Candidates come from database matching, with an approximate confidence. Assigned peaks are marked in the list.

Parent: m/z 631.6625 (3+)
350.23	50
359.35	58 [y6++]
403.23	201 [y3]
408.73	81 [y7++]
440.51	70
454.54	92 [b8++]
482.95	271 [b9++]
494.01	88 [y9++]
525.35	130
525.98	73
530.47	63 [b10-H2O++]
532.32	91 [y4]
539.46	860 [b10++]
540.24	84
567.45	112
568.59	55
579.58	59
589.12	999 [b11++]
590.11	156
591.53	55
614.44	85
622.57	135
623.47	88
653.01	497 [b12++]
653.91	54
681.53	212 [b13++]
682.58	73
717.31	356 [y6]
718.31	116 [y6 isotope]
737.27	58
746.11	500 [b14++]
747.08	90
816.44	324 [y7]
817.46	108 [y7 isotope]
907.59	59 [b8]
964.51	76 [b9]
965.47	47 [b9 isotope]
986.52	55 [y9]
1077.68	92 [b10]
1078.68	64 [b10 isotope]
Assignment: RHLTNDGLGIVQGEPMR [almost certain]
Elemental formula: C79H133N27O25S; Calculated monoisotopic mass: 1891.9687 Da; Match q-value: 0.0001; Protein match: C2 domain-containing protein (Tb04.29M18.770, Q583I5); Protein's organism: Trypanosoma brucei; Measured neutral mass: 1891.966 Da

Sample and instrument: The sample originates from Trypanosoma brucei brucei TREU927. Sample details: strain: TREU927; material: affinity-purified mitoribosomal small subunit assembly intermediate. The digestion used trypsin. The instrument was LTQ Orbitrap Elite. Low-resolution MS/MS; allow 0.5 m/z on fragment masses.